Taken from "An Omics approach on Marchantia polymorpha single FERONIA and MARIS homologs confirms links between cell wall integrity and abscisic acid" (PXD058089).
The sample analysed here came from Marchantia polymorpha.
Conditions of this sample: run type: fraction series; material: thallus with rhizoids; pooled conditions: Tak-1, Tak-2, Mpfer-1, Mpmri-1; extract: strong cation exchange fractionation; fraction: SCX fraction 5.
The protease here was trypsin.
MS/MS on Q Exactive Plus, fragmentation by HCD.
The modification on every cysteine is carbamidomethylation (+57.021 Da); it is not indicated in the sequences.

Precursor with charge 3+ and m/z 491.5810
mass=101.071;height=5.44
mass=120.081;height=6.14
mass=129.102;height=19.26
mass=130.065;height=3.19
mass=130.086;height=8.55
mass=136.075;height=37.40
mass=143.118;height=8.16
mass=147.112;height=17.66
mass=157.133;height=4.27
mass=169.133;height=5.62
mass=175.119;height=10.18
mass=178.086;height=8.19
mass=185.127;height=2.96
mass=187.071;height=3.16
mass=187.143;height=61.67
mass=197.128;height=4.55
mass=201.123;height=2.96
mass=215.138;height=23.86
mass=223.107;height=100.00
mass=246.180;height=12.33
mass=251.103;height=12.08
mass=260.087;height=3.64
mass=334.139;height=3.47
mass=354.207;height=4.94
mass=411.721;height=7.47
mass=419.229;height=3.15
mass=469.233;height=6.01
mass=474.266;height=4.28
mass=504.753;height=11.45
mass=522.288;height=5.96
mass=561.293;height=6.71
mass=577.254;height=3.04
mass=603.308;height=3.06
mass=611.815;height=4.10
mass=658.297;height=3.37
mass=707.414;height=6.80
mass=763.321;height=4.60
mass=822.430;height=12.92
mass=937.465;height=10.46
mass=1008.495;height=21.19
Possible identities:
1. SYTLADN(+0.98)GKFEVK, very high, 99%
Molecular formula: C66H101N15O23
Monoisotopic mass: 1471.7195 Da
Matched intensity: 86%
Backbone bonds with an ion: 9 of 12
Protein: Lipid-binding serum glycoprotein N-terminal domain-containing protein (AXG93_2374s1220, A0A176WK58)
Taxon: Marchantia polymorpha
Neutral mass: 1471.721 Da
Order not shown by the fragments: S1-Y2, G8-K9, F10-E11
Identified fragments:
- 120.081: imm(F)
- 129.102: y1-18
- 130.086: y1-17
- 136.075: imm(Y)
- 147.112: y1
- 157.133: internal-LA-28
- 185.127: internal-LA
- 187.071: internal-AD
- 187.143: internal-TL-28
- 197.128: internal-TL-18
- 215.138: internal-TL
- 223.107: a2
- 246.180: y2
- 251.103: b2
- 334.139: b3-18
- 354.207: y6^2+
- 411.721: y7^2+
- 469.233: y8^2+
- 504.753: y9^2+
- 522.288: y4
- 561.293: y10^2+
- 603.308: y11-17^2+
- 611.815: y11^2+
- 707.414: y6
- 822.430: y7
- 937.465: y8
- 1008.495: y9